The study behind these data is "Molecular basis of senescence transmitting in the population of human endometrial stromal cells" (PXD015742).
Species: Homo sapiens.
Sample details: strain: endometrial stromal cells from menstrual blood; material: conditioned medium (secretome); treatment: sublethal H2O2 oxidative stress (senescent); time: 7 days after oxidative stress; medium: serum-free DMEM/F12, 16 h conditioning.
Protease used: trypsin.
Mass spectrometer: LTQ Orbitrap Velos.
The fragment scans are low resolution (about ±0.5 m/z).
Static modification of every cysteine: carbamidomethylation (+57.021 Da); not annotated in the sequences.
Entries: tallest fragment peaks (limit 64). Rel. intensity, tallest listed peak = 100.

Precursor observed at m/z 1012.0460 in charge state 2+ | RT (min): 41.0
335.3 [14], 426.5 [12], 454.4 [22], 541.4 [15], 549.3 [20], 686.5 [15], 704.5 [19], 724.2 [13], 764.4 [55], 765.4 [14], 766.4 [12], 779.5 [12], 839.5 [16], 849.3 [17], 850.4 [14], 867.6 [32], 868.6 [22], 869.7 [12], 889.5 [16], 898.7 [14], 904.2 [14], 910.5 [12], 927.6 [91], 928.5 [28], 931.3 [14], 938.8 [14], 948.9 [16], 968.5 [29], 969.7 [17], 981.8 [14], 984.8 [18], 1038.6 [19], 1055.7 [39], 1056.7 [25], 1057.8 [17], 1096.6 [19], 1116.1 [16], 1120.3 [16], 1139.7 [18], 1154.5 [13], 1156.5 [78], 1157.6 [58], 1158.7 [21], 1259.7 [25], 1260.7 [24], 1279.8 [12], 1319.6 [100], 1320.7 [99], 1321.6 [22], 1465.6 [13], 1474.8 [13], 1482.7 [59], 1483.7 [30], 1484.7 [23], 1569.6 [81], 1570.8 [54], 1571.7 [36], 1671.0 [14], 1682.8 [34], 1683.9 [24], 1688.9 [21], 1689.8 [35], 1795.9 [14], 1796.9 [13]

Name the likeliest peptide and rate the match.
1. KVLLSYYTQYSQTISTK (secure)

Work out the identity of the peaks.
1319.6 → y(11)
1320.7 → y(11) M+1
927.6 → y(8)
1569.6 → y(13)
1156.5 → y(10)
1482.7 → y(12)
1157.6 → y(10) M+1
764.4 → y(7)
1570.8 → y(13) M+1
1055.7 → y(9)
1682.8 → y(14)
867.6 → b(7)
1483.7 → y(12) M+1
968.5 → b(8)
928.5 → y(8) M+1
1056.7 → y(9) M+1
1259.7 → b(10)
1683.9 → y(14) M+1
1260.7 → b(10) M+1
868.6 → b(7) M+1
454.4 → b(4)
1688.9 → b(14)
549.3 → y(5)
1096.6 → b(9)
704.5 → b(6)
1038.6 → y(9)-NH3
969.7 → b(8) M+1
849.3 → b(7)-H2O
839.5 → a(7)
686.5 → b(6)-H2O
541.4 → b(5)
1795.9 → y(15)
765.4 → y(7) M+1
898.7 → y(15)++
1671.0 → b(14)-H2O
335.3 → y(3)
1465.6 → y(12)-NH3
1796.9 → y(15) M+1
1474.8 → b(12)
426.5 → a(4)
910.5 → y(8)-NH3

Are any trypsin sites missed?
Uncut after K1; total 1.

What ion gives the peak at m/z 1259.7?
The signal at m/z 1259.7 corresponds to b(10), namely the first 10 residues (KVLLSYYTQY), charge 1+.